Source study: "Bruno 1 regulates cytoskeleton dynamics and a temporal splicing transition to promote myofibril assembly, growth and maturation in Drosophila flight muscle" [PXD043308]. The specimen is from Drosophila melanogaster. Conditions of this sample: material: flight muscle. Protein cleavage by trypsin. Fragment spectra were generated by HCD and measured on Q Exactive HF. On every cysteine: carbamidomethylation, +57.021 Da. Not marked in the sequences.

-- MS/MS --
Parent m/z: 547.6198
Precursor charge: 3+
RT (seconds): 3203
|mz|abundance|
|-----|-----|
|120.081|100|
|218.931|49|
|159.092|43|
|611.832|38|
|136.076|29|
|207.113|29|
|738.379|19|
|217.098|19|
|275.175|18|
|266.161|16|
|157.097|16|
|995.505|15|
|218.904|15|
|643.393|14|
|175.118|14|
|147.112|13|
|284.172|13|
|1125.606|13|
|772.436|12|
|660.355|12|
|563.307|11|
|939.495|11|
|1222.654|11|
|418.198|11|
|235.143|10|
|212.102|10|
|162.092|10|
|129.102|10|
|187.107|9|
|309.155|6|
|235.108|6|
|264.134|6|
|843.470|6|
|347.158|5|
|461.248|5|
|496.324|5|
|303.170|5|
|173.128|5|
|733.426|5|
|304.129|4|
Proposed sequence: FSSPPPNAAEFVIHK
Confidence: confident, 99%
Mods: none
Mass error: +1.1 ppm
Share of listed intensity explained: 57%
Protein match: 2-oxoglutarate dehydrogenase, mitochondrial (Ogdh1, A8JNU6)
Observed mass: 1639.838 Da
Peak annotations:
147.112,y1
284.172,y2
496.324,y4
643.393,y5
772.436,y6
843.470,y7
1125.606,y10
563.307,y10^2
1222.654,y11
611.832,y11^2
660.355,y12^2
235.108,b2
129.102,y1-H2O
266.161,y2-H2O
738.379,y14-H2O^2
217.098,b2-H2O
304.129,b3-H2O
207.113,a2
212.102,PN internal
309.155,PPN internal
120.081,imm(F)